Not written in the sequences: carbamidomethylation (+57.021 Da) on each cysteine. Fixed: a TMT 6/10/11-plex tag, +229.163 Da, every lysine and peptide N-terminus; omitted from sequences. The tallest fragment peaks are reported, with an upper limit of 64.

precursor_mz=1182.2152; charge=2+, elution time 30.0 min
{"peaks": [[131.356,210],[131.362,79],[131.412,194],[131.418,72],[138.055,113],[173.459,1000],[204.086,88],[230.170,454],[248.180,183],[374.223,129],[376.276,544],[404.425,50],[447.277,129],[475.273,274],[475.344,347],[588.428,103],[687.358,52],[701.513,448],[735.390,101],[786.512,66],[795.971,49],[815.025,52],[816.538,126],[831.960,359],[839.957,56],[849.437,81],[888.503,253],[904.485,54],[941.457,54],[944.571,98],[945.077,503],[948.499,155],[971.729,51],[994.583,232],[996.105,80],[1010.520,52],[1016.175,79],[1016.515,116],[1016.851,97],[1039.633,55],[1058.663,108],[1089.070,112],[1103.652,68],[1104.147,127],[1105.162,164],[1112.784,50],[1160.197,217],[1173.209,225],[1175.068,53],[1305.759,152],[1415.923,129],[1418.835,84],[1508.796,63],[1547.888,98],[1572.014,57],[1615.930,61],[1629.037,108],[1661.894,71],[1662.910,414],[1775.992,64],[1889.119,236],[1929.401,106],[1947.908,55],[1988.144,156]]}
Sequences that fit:
  GSTPYGGVKLEDLIVK (near certain)
Mods: only the fixed ones
Molecular formula: C100[13C]12H186N21[15N]3O30
Theoretical neutral mass: 2362.4080 Da
Intensity explained: 58%
Bond coverage: 13 of 15
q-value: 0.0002
Species: Homo sapiens
Measured neutral mass: 2362.416 Da
Assigned peaks: cleaved tag 230.170; b2 374.223; y1 376.276; a3 447.277; b3 475.273; y2 475.344; y3 588.428; y4 701.513; b5 735.390; y10++ 786.512; y11++ 815.025; y5 816.538; b12++ 831.960; b7 849.437; b13++ 888.503; y13++ 945.077; b8 948.499; b15++ 994.583; y7 1058.663; parent-H2O++ 1173.209; b9 1305.759; y8 1415.923; b10 1418.835; b11 1547.888; y10 1572.014; y11 1629.037; b12 1662.910; b13 1775.992; b15 1988.144

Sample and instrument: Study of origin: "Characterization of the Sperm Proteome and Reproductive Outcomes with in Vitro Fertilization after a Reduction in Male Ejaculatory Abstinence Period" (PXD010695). Species sampled: Homo sapiens. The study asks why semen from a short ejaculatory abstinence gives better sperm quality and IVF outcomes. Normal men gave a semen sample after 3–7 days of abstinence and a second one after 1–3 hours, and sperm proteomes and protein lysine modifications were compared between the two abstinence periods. Sample details: material: sperm from semen; clinical group: normal. Digestion was done with trypsin. Run on Orbitrap Fusion, fragmented with HCD.